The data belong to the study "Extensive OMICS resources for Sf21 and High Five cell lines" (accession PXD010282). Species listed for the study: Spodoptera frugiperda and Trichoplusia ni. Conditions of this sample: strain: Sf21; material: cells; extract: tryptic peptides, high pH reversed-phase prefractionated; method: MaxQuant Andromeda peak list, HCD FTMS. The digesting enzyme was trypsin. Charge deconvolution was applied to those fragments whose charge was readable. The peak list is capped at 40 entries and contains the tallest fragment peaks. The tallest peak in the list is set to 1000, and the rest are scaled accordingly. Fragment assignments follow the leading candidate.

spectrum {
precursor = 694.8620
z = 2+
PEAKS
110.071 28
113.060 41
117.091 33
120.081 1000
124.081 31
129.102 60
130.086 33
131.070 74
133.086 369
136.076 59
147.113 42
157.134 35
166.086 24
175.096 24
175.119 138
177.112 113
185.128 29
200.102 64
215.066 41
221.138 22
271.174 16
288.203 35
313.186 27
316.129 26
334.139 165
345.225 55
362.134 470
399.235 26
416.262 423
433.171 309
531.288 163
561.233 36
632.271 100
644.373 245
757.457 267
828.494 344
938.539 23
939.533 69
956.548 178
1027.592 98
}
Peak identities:
m/z 175.119: y1 +R
m/z 288.203: y2 +L
m/z 345.225: y3 +G
m/z 416.262: y4 +A
m/z 531.288: y5 +D
m/z 644.373: y6 +L
m/z 757.457: y7 +I
m/z 828.494: y8 +A
m/z 956.548: y9 +Q
m/z 1027.592: y10 +A
m/z 215.066: b2 +[Formyl]-AD
m/z 362.134: b3 +F
m/z 433.171: b4 +A
m/z 561.233: b5 +Q
m/z 632.271: b6 +A
m/z 271.174: y2-NH3
m/z 399.235: y4-NH3
m/z 938.539: y9-H2O
m/z 939.533: y9-NH3
m/z 334.139: a3
m/z 157.134: int AI-CO
m/z 185.128: int AI
m/z 200.102: int AQ
m/z 313.186: int QAI
m/z 120.081: Imm-F
Match: [Formyl]-ADFAQAILDAGLR (prob. 90%)
Mods: formylation on the N-terminus | Cleavages seen: 11 of 12 | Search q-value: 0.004